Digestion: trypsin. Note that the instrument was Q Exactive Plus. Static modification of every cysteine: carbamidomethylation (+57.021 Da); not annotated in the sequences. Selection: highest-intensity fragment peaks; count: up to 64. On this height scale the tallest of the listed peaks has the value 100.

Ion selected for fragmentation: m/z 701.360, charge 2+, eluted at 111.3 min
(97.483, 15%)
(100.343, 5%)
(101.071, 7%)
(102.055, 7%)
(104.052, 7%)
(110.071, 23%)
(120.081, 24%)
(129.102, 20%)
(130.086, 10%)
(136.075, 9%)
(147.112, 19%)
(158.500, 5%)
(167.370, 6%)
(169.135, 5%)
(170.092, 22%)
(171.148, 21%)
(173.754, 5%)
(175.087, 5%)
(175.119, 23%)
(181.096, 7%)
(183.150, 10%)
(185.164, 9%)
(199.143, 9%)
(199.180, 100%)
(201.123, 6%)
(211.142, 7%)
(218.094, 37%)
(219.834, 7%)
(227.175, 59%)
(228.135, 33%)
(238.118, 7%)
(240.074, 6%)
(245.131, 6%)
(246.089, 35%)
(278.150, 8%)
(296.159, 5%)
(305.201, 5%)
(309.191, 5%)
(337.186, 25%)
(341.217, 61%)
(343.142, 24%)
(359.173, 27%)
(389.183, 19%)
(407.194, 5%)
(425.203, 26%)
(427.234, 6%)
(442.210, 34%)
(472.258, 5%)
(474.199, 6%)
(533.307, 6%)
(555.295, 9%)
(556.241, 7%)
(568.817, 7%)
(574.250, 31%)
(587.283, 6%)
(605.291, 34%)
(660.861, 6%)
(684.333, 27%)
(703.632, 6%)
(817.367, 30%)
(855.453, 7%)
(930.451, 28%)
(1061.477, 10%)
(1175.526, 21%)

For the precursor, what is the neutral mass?
The value is 1400.705 Da, the product of (m/z − 1.00728) and 2.

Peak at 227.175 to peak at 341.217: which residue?
Gap: 114.042 | Match: asparagine (N) | Residue mass: 114.043

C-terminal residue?
K, that is, lysine.

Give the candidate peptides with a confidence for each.
ILNMLDPPTEMK
Conf.: very strong

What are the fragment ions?
102.06	imm E
104.05	imm M
129.10	y1-H2O
130.09	y1-NH3
147.11	y1
199.18	a2
218.09	NM-CO internal
227.18	b2
228.14	LN internal
245.13	ML internal
246.09	NM internal
278.15	y2
296.16	PPT internal
341.22	b3
359.17	LNM internal
389.18	y3-H2O
407.19	y3
425.20	PPTE internal
472.26	b4
474.20	NMLD internal
556.24	PPTEM internal
587.28	y5-H2O
605.29	y5
684.33	y6-H2O
817.37	y7
930.45	y8
1061.48	y9
1175.53	y10

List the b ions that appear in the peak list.
b2, b3 and b4.

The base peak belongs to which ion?
What appears at m/z 199.180 is a2, namely the first 2 residues (IL), charge 1+, minus CO.

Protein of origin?
X-ray repair cross-complementing protein 5 (Xrcc5, P27641), residues 512 to 523.

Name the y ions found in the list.
y1, y2, y3, y5, y7, y8, y9 and y10.